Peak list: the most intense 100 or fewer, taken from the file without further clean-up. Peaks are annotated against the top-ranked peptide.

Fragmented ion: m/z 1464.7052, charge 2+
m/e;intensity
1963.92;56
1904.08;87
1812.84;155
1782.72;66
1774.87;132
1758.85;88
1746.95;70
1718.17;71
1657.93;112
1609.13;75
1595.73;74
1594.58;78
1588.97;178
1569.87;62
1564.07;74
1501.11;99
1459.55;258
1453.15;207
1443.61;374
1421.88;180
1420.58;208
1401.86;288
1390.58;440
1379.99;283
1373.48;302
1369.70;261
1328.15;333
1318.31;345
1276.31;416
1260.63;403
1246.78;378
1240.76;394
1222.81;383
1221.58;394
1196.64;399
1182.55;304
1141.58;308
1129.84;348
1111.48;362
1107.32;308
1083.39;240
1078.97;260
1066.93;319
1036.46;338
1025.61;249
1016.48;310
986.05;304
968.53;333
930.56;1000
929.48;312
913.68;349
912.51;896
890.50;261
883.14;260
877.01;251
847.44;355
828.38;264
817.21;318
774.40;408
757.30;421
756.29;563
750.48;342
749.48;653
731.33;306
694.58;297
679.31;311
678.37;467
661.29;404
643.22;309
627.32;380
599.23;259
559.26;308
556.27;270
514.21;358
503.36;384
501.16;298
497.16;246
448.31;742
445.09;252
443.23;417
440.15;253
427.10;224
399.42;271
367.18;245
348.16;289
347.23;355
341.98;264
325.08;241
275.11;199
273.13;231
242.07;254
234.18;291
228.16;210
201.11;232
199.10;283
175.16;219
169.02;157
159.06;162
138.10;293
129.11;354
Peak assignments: 234.18 y2; 347.23 y3; 448.31 y4; 678.37 y6; 749.48 y7; 912.51 y8; 1025.61 y9; 1379.99 y26++; 556.27 b6; 627.32 b7; 774.40 b8; 930.56 b10; 129.11 y1-H2O; 750.48 y7 isotope; 913.68 y8 isotope
Candidates, best first:
  LGISGQAFGVGALEEEDDDIYATETLSK: 0.90
PTMs: none; Theoretical neutral mass: 2927.3924 Da; Precursor mass error: +1.2 ppm; Share of listed intensity explained: 24%; Organism: Mus musculus; Measured neutral mass: 2927.396 Da

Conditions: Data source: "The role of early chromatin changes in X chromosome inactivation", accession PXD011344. Organism of origin: Mus musculus. Sample conditions: strain: TX1072 female embryonic stem cell line or derived clone; material: embryonic stem cell nuclear extract; extract: anti-FLAG immunoprecipitation, on-bead digest. For digestion, trypsin was used. Fragmentation by HCD; spectra measured on Orbitrap Fusion. Low-resolution MS/MS; allow 0.5 m/z on fragment masses.